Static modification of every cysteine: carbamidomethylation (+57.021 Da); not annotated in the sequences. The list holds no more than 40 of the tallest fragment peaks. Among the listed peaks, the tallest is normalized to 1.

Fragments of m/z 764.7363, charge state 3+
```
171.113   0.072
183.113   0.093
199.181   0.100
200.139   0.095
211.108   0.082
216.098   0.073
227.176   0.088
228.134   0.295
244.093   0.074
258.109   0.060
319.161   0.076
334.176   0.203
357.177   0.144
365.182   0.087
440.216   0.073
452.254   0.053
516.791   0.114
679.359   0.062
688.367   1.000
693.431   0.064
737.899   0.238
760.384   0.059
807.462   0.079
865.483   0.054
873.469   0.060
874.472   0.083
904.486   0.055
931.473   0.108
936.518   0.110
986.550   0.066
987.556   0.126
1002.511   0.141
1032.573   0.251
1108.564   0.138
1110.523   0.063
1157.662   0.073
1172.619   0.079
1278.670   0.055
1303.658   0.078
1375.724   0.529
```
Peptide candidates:
  LNEQGYIVPGLGDAGDKIFGTK - 99%
Modifications: none
Monoisotopic mass: 2291.1798 Da
Precursor error: +3.2 ppm
Intensity explained: 65%
Backbone bonds with an ion: 11 of 21
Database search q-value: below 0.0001
From protein: Uracil phosphoribosyltransferase (upp, Q7N3F8)
Protein's organism: Photorhabdus laumondii
Ion assignments:
- 200.139: a2
- 211.108: b2-NH3
- 216.098: internal NE-CO
- 228.134: b2
- 244.093: internal NE
- 258.109: internal EQ
- 334.176: internal GYI
- 357.177: b3
- 440.216: internal PGLGD
- 452.254: y4
- 679.359: y14-H2O++
- 688.367: y14++
- 693.431: y6
- 737.899: y15++
- 865.483: y8
- 904.486: y18++
- 936.518: y9
- 1108.564: y11
- 1278.670: y13
- 1375.724: y14
Probably co-isolated: VAAEGIILAEVAADGK (2+, m/z 763.93): b2 171.113, y3 319.161, y8 760.384, y9 873.469, y10 986.550

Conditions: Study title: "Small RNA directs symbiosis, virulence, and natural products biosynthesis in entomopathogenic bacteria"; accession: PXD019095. The sample was prepared from Photorhabdus laumondii. Proteins were subjected to digestion with trypsin. Mass spectrometer: Q Exactive.